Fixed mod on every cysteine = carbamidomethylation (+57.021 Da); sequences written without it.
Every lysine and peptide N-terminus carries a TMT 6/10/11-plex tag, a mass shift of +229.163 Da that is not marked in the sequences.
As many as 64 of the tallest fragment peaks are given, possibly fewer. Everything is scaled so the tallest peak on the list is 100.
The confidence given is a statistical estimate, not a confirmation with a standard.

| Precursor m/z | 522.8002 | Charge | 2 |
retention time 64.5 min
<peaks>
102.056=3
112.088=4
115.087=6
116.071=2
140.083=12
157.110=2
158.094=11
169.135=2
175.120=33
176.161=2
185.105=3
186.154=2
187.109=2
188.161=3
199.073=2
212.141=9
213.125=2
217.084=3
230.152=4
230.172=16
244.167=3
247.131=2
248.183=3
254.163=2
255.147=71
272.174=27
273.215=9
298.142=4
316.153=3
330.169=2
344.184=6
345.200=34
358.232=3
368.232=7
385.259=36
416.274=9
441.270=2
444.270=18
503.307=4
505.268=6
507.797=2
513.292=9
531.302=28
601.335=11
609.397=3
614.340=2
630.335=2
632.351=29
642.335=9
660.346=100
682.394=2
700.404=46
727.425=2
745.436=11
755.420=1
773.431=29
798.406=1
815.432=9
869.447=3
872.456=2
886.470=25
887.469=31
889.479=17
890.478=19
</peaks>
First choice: DVSELPR
Confidence: 99%
Modified residues: only the fixed ones; Chemical formula: C42[13C]4H78N11[15N]O15; Calculated monoisotopic mass: 1043.5814 Da; Mass error: +4.2 ppm; Intensity explained: 74%; Cleavages seen: 6 of 6; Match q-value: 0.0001; Protein match: Acetolactate synthase (Dhaf_3617, B8FQU7); Residues: 132-138; Observed mass: 1043.586 Da
Assigned peaks: b4+ = 660.35, y2-NH3+ = 255.15, y6+ = 700.40, y3+ = 385.26, b1+ = 345.20, y1+ = 175.12, b5+ = 773.43, a4+ = 632.35, b3+ = 531.30, y2+ = 272.17, b2+ = 444.27, whole tag = 230.17, a5+ = 745.44, y1-NH3+ = 158.09, y5+ = 601.34, b4-H2O+ = 642.34, a2+ = 416.27, b3-H2O+ = 513.29, y3-NH3+ = 368.23, imm(R-NH3) = 112.09, internal-VSE-H2O = 298.14, a3+ = 503.31, internal-SE = 217.08, internal-VSE = 316.15, imm(E) = 102.06, internal-VS = 187.11, internal-SE-H2O = 199.07, y6-H2O+ = 682.39, internal-SEL = 330.17, y2-H2O+ = 254.16, y1-H2O+ = 157.11, b5-H2O+ = 755.42

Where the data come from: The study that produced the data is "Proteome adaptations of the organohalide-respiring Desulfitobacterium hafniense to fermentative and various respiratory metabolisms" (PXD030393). In terms of species, the sample is from Desulfitobacterium hafniense DCB-2. Sample details: strain: DCB-2; material: cells; extract: OFF-Gel peptide fraction; fraction: 01. Proteins were proteolysed with trypsin. Mass spectrometer Orbitrap Fusion Lumos, fragmentation HCD.